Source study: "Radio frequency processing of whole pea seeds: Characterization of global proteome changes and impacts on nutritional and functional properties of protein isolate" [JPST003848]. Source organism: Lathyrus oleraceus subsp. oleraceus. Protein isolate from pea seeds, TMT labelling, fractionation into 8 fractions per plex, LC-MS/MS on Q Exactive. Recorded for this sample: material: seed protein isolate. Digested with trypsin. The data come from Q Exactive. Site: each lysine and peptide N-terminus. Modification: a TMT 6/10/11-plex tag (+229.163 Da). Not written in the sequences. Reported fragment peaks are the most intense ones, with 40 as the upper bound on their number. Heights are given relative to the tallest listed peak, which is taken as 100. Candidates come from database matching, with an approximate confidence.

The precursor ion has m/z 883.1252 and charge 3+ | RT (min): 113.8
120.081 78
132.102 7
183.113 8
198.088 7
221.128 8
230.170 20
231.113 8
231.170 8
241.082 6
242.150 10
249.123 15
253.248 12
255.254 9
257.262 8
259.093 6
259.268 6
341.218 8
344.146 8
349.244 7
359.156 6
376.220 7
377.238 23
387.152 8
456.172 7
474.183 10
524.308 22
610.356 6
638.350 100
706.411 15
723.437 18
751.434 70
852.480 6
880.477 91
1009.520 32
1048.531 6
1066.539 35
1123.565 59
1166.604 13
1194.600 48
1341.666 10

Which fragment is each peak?
638.350: b3+, 880.477: b5+, 120.081: imm. F, 751.434: b4+, 1123.565: b8+, 1194.600: b9+, 1066.539: b7+, 1009.520: b6+, 377.238: b1+, 524.308: b2+, 230.170: cleaved tag, 723.437: a4+, 249.123: internal FT, 1166.604: a9+, 242.150: internal LQ, 1341.666: b10+, 221.128: internal FT-CO, 344.146: internal DDI, 387.152: internal GVDD, 231.170: y2+, 341.218: y3-H2O+, 231.113: internal FT-H2O, 349.244: a1+, 132.102: y1+, 359.156: internal SGVD, 241.082: internal EE-H2O, 610.356: a3+, 1048.531: b7-H2O+, 852.480: a5+, 259.093: internal EE

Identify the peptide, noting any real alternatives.
  FFNLEEGGAFTFSGVDDILQVL: secure